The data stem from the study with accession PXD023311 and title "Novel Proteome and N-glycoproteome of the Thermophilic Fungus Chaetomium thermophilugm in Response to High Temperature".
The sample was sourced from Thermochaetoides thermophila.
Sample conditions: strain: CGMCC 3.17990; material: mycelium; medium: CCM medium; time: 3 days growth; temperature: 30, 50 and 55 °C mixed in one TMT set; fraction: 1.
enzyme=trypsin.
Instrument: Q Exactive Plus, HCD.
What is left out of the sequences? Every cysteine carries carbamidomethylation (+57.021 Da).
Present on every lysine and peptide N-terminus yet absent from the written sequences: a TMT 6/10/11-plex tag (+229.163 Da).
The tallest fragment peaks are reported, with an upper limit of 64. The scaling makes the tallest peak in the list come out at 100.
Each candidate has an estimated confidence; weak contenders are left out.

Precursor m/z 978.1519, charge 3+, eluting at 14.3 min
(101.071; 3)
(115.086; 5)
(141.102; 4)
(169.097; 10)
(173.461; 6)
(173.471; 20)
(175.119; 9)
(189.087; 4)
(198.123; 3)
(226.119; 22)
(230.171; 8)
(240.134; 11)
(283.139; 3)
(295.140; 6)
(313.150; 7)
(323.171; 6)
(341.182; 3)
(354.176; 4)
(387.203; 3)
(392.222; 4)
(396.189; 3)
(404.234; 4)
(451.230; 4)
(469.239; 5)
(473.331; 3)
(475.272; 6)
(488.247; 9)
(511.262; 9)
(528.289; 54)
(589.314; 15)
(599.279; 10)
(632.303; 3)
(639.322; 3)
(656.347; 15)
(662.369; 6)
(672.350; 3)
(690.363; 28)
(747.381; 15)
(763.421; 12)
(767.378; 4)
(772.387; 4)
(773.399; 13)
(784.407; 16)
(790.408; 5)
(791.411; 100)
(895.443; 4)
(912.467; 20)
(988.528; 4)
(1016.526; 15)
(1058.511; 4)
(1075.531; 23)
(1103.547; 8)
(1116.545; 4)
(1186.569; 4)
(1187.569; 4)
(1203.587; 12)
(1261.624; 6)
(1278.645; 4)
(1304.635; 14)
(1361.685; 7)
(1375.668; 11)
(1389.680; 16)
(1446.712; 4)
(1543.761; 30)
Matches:
1. SSANTTPQSTGQPAATQYQQQPQQR (confidence 0.99)
Theoretical neutral mass: 2931.4274 Da
Error: +2.2 ppm
Cleavages seen: 19 of 24
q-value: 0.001
Protein match: Nudix hydrolase domain-containing protein (CTHT_0071040, G0SFJ3)
Neutral mass: 2931.434 Da
What each peak is:
175.12,y1
528.29,y4
656.35,y5
784.41,y6
912.47,y7
1075.53,y8
1203.59,y9
1304.64,y10
1375.67,y11
1446.71,y12
1543.76,y13
772.39,y13++
404.23,b2
475.27,b3
589.31,b4
690.36,b5
791.41,b6
1016.53,b8
1103.55,b9
1261.62,b11
1389.68,b12
511.26,y4-NH3
639.32,y5-NH3
767.38,y6-NH3
895.44,y7-NH3
1058.51,y8-NH3
672.35,b5-H2O
773.40,b6-H2O
1187.57,b10-NH3
662.37,a5
988.53,a8
1361.69,a12
141.10,PA-CO internal
169.10,PA internal
189.09,ST internal
198.12,PQ-CO internal
226.12,PQ internal
240.13,PAA internal
283.14,GQP internal
295.14,PQS-H2O internal
313.15,PQS internal
341.18,PAAT internal
354.18,QQP internal
469.24,PAATQ internal
599.28,PQSTGQ internal
632.30,PAATQY internal
101.07,imm. Q
230.17,intact tag